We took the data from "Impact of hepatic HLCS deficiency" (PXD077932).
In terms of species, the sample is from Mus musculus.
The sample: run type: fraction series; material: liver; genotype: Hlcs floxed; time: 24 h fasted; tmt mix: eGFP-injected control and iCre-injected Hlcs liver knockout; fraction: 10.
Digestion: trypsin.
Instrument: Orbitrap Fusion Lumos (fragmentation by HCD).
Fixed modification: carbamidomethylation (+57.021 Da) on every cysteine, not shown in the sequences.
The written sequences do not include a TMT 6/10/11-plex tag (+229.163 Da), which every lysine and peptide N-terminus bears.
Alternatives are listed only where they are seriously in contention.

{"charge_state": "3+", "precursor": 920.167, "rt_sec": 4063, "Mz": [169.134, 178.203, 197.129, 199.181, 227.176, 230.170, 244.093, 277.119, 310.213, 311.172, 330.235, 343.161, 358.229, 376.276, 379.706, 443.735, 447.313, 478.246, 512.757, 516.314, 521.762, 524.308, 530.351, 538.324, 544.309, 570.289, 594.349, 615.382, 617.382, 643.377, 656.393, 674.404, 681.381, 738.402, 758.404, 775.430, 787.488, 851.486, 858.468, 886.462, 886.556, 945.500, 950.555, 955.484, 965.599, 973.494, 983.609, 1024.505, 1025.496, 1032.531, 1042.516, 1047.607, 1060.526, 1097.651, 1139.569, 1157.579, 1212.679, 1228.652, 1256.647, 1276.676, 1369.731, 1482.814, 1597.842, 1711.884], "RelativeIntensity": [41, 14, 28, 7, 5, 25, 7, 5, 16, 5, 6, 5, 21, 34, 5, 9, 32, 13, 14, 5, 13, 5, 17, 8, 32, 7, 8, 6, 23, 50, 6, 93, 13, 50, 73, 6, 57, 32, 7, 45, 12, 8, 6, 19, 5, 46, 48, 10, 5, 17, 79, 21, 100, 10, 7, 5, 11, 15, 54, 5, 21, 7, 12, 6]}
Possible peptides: {"QWVDQSSPVLLDNPVLGSM[Oxidation]AK": 0.99}
Modifications: oxidation on M19; Elemental formula: C117[13C]8H202N28[15N]2O37S; Theoretical neutral mass: 2757.4777 Da; Share of listed intensity explained: 92%; Bonds covered: 20 of 20; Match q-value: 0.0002; Taxon: Mus musculus; Precursor neutral mass: 2757.479 Da
Fragment ions: {"int(PV-CO)": 169.134, "int(PV)": 197.129, "int(LL-CO)": 199.181, "int(LL)": 227.176, "whole tag": 230.170, "int(DQ)": 244.093, "int(PVL)": 310.213, "int(NPV)": 311.172, "a1": 330.235, "int(VDQ)": 343.161, "b1": 358.229, "y1": 376.276, "y2": 447.313, "a2": 516.314, "y8(2+)": 524.308, "y3-CH4SO": 530.351, "int(PVLLD)": 538.324, "b2": 544.309, "y3": 594.349, "a3": 615.382, "y4-CH4SO": 617.382, "b3": 643.377, "y5-CH4SO": 674.404, "y4": 681.381, "y5": 738.402, "b4": 758.404, "y6-CH4SO": 787.488, "y6": 851.486, "a5": 858.468, "b5": 886.462, "y7-CH4SO": 886.556, "a6": 945.500, "y7": 950.555, "b6-H2O": 955.484, "b6": 973.494, "y8-CH4SO": 983.609, "a7": 1032.531, "b7-H2O": 1042.516, "y8": 1047.607, "b7": 1060.526, "y9-CH4SO": 1097.651, "b8-H2O": 1139.569, "b8": 1157.579, "y10-CH4SO": 1212.679, "a9": 1228.652, "b9": 1256.647, "y10": 1276.676, "b10": 1369.731, "b11": 1482.814, "b12": 1597.842, "b13": 1711.884}